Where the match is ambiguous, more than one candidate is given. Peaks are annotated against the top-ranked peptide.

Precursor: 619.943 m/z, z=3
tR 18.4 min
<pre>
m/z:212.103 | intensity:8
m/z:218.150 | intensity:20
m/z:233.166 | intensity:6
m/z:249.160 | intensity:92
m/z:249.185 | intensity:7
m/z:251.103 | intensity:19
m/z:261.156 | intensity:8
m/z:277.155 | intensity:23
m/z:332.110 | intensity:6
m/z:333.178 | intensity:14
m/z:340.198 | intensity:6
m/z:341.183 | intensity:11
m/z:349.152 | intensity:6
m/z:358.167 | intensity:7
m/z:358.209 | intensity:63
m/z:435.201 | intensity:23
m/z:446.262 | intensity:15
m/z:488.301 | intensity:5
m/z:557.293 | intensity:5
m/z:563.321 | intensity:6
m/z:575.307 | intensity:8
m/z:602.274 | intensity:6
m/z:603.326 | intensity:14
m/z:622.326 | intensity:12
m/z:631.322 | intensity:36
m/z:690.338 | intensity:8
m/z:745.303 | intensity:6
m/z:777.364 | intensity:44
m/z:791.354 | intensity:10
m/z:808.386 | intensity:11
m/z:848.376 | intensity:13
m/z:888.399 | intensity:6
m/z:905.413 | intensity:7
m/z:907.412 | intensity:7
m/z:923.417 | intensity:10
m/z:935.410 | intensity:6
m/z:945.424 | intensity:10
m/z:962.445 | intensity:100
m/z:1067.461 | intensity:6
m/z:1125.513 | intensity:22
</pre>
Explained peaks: 251.103 (a2); 261.156 (y2); 340.198 (y3-H2O); 341.183 (y3-NH3); 358.209 (y3); 435.201 (b3); 603.326 (a5); 622.326 (y5); 631.322 (b5); 791.354 (b6); 808.386 (y7); 848.376 (b7); 905.413 (y8-H2O); 907.412 (a8); 923.417 (y8); 935.410 (b8); 1067.461 (y10)
Sequence: DYRPVC[Carbamidomethyl]GSN[Deamidated]GETYPNK
Chance of being right: 99%
Intensity explained: 38% | Cleavages seen: 9 of 15 | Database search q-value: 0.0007 | Protein match: Serine protease inhibitor dipetalogastin-like (LOC113516003, A0A6J1WUP5) | Neutral mass: 1856.807 Da

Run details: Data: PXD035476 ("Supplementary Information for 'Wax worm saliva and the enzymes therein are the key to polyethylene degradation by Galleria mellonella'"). The sample under study is from Galleria mellonella. Saliva diluted in Tris-Cl/NaCl/DTT/glycerol buffer; tryptic peptides separated on Easy-nLC 1000 with PepMap C18 (15 cm), 60 min gradient; Q Exactive HF, data-dependent top-15 HCD, positive mode; Sequest/Proteome Discoverer search. Recorded for this sample: material: saliva; time: larva; medium: beeswax. Cleaved with trypsin. MS instrument: Q Exactive HF.